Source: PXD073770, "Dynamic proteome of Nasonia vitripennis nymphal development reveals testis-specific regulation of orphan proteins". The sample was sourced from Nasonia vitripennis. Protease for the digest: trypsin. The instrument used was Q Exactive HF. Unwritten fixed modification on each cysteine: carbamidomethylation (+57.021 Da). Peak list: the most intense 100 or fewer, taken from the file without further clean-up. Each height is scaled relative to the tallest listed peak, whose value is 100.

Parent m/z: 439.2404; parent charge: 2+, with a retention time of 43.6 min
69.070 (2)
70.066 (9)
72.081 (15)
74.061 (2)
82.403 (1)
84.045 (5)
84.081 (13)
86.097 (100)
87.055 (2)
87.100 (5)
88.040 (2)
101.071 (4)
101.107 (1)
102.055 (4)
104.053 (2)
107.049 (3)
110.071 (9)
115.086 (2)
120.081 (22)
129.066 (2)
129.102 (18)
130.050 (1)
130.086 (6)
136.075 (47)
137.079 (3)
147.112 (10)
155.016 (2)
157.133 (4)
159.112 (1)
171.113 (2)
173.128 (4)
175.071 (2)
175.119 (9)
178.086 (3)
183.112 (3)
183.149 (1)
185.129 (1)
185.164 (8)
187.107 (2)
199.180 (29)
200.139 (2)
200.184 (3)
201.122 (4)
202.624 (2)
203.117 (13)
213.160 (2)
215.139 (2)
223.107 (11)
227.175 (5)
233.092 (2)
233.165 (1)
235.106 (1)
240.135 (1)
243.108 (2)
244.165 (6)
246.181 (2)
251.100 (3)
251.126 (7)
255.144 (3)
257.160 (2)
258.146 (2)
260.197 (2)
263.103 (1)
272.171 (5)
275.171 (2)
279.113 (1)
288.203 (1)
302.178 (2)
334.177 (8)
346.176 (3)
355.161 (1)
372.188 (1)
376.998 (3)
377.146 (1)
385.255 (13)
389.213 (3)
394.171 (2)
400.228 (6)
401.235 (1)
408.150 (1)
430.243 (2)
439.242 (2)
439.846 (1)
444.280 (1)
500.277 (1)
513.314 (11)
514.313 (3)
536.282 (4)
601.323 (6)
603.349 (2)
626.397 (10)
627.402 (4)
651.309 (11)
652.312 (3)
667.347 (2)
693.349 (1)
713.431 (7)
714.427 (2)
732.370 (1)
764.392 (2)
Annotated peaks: 147.112 is y1; 275.171 is y2; 389.213 is y3; 536.282 is y4; 651.309 is y5; 764.392 is y6; 227.175 is b2; 129.102 is y1-18; 130.086 is y1-17; 257.160 is y2-18; 258.146 is y2-17; 372.188 is y3-17; 199.180 is a2; 439.242 is precursor(2+); 377.146 is int DFN; 84.045 is Imm-Q-17; 84.081 is Imm-K-17; 86.097 is Imm-L/I; 87.055 is Imm-N; 88.040 is Imm-D; 101.071 is Imm-Q; 101.107 is Imm-K; 120.081 is Imm-F; 87.100 is Imm-L/I+i; 200.184 is a2+i; 652.312 is y5+i
Candidate: LLDFNQK
Assignment confidence: 0.90
Close rivals: none
Mods: none
Elemental formula: C40H64N10O12
Theoretical neutral mass: 876.4705 Da
Precursor error: -4.9 ppm
Backbone bonds with an ion: 6 of 6
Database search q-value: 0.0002
Measured neutral mass: 876.466 Da